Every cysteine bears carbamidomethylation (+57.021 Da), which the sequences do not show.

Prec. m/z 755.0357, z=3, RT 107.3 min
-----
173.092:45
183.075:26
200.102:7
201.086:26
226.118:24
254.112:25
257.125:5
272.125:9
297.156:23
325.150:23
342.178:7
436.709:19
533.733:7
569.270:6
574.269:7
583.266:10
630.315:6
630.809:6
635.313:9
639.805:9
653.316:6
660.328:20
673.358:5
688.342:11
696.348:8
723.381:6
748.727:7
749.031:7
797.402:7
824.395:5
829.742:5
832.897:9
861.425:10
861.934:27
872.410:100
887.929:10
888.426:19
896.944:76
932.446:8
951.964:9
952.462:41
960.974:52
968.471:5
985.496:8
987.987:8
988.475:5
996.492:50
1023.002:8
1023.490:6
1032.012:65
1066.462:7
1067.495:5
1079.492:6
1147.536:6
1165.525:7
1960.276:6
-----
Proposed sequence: EAAAQAEIIMVLLPDEQQQK + a calcium ion in place of two protons (+37.947 Da) (site open)
Estimated probability: 90%
Could also be: none
From protein: Ketol-acid reductoisomerase (NADP(+)) (ilvC, P37253) | Neutral mass: 2262.085 Da
Labelled peaks:
ion	m/z
y7	872.410
y15²⁺	896.944
y18²⁺	1032.012
y16²⁺	960.974
y17²⁺	996.492
a2	173.092
y16-NH3²⁺	952.462
b2	201.086
b2-H2O	183.075
b3-H2O	254.112
b4-H2O	325.150
y5	660.328
y15-NH3²⁺	888.426
y7²⁺	436.709
y18³⁺	688.342
y14²⁺	861.425
y16-H2O²⁺	951.964
b3	272.125
y8	985.496
y17-NH3²⁺	987.987
y18-H2O²⁺	1023.002
internal-AQ	200.102
precursor-H2O³⁺	749.031
b10	1066.462
b11	1165.525
internal-AAAQ	342.178
y18-NH3²⁺	1023.490
y8-NH3	968.471
internal-QQ	257.125

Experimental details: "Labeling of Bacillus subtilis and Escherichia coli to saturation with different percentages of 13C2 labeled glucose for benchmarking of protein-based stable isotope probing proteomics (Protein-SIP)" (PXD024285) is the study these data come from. The study's record names Escherichia coli and Bacillus subtilis subsp. subtilis 6051-HGW. The sample: strain: ATCC 6051; material: cells; medium: Bacillus minimal medium with glucose; treatment: glucose-2-13C labeling; dose: 0% 13C2 glucose (natural abundance). Protease for the digest: trypsin. Mass spectrometer Q Exactive Plus, fragmentation HCD.